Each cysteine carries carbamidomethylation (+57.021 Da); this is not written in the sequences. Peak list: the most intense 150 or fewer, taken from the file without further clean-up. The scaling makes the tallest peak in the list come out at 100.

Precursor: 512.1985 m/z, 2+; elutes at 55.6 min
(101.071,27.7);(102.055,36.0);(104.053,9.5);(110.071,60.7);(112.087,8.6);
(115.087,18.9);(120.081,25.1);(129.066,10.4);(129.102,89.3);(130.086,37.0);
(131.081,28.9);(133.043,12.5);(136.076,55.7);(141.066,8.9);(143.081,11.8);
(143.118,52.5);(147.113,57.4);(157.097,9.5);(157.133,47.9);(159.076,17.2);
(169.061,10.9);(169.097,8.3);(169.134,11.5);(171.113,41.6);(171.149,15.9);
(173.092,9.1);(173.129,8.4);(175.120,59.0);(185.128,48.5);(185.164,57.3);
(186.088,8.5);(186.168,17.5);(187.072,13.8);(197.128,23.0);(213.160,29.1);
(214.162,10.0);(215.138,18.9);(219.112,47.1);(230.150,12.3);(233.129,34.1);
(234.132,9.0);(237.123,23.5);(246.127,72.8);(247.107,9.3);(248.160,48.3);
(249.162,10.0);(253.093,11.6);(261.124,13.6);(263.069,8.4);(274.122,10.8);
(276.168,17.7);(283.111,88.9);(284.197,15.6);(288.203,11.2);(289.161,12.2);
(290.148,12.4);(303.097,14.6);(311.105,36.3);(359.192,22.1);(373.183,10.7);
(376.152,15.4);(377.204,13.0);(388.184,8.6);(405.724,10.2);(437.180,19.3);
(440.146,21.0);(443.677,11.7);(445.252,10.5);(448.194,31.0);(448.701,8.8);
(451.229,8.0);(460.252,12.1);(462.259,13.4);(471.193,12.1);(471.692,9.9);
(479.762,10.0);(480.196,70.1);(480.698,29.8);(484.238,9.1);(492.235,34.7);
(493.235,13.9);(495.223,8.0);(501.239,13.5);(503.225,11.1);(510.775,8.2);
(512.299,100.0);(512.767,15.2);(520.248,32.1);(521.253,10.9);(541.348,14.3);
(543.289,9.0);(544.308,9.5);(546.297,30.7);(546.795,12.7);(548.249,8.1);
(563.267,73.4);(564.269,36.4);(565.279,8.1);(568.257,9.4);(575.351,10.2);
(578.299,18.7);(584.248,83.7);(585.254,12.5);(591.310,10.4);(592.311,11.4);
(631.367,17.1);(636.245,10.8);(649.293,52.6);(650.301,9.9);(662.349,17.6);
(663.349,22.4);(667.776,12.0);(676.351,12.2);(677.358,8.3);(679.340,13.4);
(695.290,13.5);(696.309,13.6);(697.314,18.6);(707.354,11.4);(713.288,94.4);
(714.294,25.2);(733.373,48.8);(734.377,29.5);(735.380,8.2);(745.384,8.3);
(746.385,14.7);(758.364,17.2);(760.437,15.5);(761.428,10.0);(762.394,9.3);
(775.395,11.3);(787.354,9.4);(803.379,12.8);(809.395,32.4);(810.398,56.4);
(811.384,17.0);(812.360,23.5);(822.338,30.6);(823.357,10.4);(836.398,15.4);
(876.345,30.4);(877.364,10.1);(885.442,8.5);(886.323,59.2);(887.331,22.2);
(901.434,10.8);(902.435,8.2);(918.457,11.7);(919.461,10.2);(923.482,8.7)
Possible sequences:
#1 M(ox)YEFM(ox)DR (99%)
Calculated monoisotopic mass: 1022.3838 Da; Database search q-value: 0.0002; Observed mass: 1022.382 Da; Order not shown by the fragments: none
Explained peaks:
102.055,Imm-E
104.053,Imm-M
112.087,Imm-R-NH3
120.081,Imm-F
136.076,Imm-Y
175.120,y1
247.107,b2-CH4SO
283.111,a2
290.148,y2
311.105,b2
373.183,y3-CH4SO
376.152,b3-CH4SO
437.180,y3
440.146,b3
480.196,prec-CH4SO++
480.698,prec-CH4SO++ isotope
520.248,y4-CH4SO
521.253,y4-CH4SO isotope
584.248,y4
585.254,y4 isotope
649.293,y5-CH4SO
650.301,y5-CH4SO isotope
695.290,y5-H2O
713.288,y5
714.294,y5 isotope
812.360,y6-CH4SO
876.345,y6
Further peaks fit a co-eluting peptide: IAVVHDKTPYGQGLADETK (4+), giving y1 147.113, b2 185.128, y2 248.160, b3 284.197, y3 377.204, y5 563.267, y6 676.351, y7 733.373

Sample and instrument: Enzyme: trypsin. Instrument: Orbitrap Exploris 480, HCD.